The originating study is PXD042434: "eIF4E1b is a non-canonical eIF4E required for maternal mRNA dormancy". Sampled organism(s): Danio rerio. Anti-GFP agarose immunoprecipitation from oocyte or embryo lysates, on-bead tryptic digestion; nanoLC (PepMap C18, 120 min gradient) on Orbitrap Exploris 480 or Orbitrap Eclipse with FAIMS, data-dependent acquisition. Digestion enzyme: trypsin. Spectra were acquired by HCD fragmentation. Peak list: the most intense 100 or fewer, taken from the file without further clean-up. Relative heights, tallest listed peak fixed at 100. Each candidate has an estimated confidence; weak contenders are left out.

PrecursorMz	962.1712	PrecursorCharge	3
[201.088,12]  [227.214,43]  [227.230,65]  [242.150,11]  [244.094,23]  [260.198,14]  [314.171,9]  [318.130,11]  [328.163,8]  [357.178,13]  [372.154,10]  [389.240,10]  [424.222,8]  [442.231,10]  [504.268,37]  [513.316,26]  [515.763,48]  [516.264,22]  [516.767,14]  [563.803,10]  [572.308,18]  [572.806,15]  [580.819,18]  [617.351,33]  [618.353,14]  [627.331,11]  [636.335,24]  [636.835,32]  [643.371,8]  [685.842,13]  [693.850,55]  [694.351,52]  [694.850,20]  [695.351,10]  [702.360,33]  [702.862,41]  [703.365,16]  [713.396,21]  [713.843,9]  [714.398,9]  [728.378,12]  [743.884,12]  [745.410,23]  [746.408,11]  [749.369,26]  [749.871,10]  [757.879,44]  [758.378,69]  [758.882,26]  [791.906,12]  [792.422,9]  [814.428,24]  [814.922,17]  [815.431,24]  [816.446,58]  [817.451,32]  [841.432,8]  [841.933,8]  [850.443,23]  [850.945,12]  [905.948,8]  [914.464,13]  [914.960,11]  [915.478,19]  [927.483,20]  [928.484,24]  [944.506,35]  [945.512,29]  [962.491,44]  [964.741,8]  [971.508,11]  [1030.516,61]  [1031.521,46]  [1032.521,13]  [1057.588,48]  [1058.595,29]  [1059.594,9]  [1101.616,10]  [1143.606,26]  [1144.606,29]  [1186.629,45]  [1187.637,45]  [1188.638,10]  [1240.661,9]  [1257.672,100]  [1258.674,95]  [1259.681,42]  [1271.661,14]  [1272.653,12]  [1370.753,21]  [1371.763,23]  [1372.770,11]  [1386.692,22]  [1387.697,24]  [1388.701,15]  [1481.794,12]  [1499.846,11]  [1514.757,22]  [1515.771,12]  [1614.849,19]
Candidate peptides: {"RKLDAETTDLQDQIAELQAQIDELK": "99%"}
PTMs: none; Elemental formula: C122H206N34O46; Monoisotopic mass: 2883.4825 Da; Error: +3.2 ppm; Explained intensity: 77%; Bonds covered: 17 of 24; Stretches of unproven order: R1-D4, A5-E6, T7-D9, L24-K25
Assignments: internal AE = 201.088; internal LQ = 242.150; internal QD = 244.094; y2 = 260.198; internal IAE = 314.171; internal TTD = 318.130; internal QAQ = 328.163; internal DLQ = 357.178; internal QDQ = 372.154; y3 = 389.240; internal QIAE = 442.231; y4 = 504.268; b4 = 513.316; b9 2+ = 515.763; b9 2+ M+1 = 516.264; b9 2+ M+2 = 516.767; b10 2+ = 572.308; b10 2+ M+1 = 572.806; y5 = 617.351; y5 M+1 = 618.353; b11-H2O 2+ = 627.331; b11 2+ = 636.335; b11 2+ M+1 = 636.835; b12 2+ = 693.850; b12 2+ M+1 = 694.351; b12 2+ M+2 = 694.850; b12 2+ M+3 = 695.351; b6 = 713.396; b6 M+1 = 714.398; y6-NH3 = 728.378; y6 = 745.410; y6 M+1 = 746.408; b13-NH3 2+ = 749.369; b13-NH3 2+ M+1 = 749.871; b13 2+ = 757.879; b13 2+ M+1 = 758.378; b13 2+ M+2 = 758.882; y7 = 816.446; y7 M+1 = 817.451; b15-NH3 2+ = 841.432; b15-NH3 2+ M+1 = 841.933; b16-NH3 2+ = 905.948; b16 2+ = 914.464; b16 2+ M+1 = 914.960; y8-NH3 = 927.483; y8 = 944.506; y8 M+1 = 945.512; b9 = 1030.516; b9 M+1 = 1031.521; b9 M+2 = 1032.521; y9 = 1057.588; y9 M+1 = 1058.595; y9 M+2 = 1059.594; b10 = 1143.606; b10 M+1 = 1144.606; y10 = 1186.629; y10 M+1 = 1187.637; y10 M+2 = 1188.638; y11-NH3 = 1240.661; y11 = 1257.672; y11 M+1 = 1258.674; y11 M+2 = 1259.681; b11 = 1271.661; b11 M+1 = 1272.653; y12 = 1370.753; y12 M+1 = 1371.763; y12 M+2 = 1372.770; b12 = 1386.692; b12 M+1 = 1387.697; b12 M+2 = 1388.701; y13-NH3 = 1481.794; b13 = 1514.757; b13 M+1 = 1515.771